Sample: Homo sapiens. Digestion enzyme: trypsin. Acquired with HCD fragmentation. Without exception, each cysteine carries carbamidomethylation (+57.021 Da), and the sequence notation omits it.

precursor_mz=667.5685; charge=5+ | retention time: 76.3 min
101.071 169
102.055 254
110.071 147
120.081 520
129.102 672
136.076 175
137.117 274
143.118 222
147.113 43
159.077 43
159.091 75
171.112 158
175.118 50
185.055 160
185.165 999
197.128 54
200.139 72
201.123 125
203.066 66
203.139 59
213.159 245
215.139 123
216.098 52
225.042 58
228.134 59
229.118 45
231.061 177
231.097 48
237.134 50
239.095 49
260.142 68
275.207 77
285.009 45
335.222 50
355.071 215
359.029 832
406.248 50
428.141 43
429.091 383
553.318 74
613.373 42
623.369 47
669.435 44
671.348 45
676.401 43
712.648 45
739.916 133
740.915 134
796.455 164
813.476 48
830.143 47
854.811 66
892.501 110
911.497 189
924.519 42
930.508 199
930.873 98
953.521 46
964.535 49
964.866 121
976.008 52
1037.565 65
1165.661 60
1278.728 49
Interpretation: VIDDTNITRLQLETEIEALKEELLFMKK via the M+1 peak
Confidence: highly likely
Not ruled out: none
Elemental formula: C148H250N36O48S | Calculated mass: 3331.7949 Da | Explained intensity: 46% | Bond coverage: 15 of 27 | Organism: Homo sapiens | Precursor neutral mass: 3332.806 Da (M+1 peak) | Residues the ladder does not order: V1-I2, D3-T5, T8-L12, T14-E15, E17-A18, E21-L24
Fragment annotation:
y1	147.113
y2	275.207
y3	406.248
y4	553.318
y8	1037.565
y9	1165.661
y10	1278.728
y12²⁺	739.916
y13²⁺	796.455
y15²⁺	911.497
y16²⁺	976.008
y21³⁺	854.811
y22³⁺	892.501
y23³⁺	930.508
b2	213.159
y1-H2O	129.102
a2	185.165
imm Q	101.071
imm E	102.055
imm F	120.081